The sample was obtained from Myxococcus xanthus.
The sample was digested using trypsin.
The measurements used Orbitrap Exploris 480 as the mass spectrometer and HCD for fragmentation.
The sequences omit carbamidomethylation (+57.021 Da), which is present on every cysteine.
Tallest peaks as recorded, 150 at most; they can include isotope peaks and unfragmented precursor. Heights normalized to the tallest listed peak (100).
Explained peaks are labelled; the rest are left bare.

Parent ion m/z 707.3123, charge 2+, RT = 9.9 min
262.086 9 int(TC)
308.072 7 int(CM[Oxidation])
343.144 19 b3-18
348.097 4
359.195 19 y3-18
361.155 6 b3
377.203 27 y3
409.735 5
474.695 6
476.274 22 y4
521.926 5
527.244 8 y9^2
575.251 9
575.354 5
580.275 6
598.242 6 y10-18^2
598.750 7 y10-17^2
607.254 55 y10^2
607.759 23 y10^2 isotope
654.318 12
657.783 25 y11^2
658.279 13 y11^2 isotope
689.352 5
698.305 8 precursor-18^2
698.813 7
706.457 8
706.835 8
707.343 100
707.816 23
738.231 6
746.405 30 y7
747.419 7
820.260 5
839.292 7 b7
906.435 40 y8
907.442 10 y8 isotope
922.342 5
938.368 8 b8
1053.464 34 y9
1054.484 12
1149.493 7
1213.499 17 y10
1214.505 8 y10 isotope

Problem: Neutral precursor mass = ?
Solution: The expression (m/z − 1.00728) × 2 evaluates to 1412.610 Da.

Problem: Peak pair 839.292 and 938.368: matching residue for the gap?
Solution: With a residue mass of 99.068, valine (V) matches the gap of 99.076.

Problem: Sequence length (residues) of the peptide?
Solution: 12 amino acid residues.

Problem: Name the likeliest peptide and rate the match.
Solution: VTCM[Oxidation]CGNVVETK [0.99]

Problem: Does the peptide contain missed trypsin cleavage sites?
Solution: It has none.

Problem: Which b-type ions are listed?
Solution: b3, b7 and b8.

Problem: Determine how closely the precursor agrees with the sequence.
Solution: With a calculated m/z of 707.3122, the error comes to +0.2 ppm.

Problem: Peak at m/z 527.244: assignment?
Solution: m/z 527.244 corresponds to y9^2, i.e. the last 9 residues (MCGNVVETK), charge 2+.